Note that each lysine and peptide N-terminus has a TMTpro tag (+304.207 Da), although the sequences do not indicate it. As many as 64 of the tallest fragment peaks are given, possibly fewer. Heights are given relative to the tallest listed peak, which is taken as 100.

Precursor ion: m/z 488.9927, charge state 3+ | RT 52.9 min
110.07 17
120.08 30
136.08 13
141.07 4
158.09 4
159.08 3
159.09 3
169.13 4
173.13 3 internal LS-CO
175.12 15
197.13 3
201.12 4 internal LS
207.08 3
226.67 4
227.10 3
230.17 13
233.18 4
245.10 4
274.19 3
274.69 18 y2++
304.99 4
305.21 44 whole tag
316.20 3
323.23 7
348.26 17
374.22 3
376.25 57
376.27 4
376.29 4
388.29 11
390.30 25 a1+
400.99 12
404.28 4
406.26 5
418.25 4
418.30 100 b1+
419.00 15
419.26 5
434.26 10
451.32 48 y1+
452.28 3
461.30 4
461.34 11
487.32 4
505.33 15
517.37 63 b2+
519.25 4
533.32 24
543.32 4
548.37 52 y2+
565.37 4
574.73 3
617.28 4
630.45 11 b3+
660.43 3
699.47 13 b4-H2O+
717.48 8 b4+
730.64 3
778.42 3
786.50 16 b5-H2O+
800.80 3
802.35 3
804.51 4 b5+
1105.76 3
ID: LVLSSLPK
Certainty: high, 99%
Modified residues: only the fixed ones; Calculated monoisotopic mass: 1463.9572 Da; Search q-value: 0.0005; Organism: Homo sapiens; Order not shown by the fragments: none

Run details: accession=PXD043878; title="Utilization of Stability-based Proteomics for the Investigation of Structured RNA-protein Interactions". Biological source: Homo sapiens. Conditions of this sample: strain: LNCaP; material: nuclear lysate. The peptides result from digestion with trypsin. Measured on Orbitrap Exploris 480 (HCD).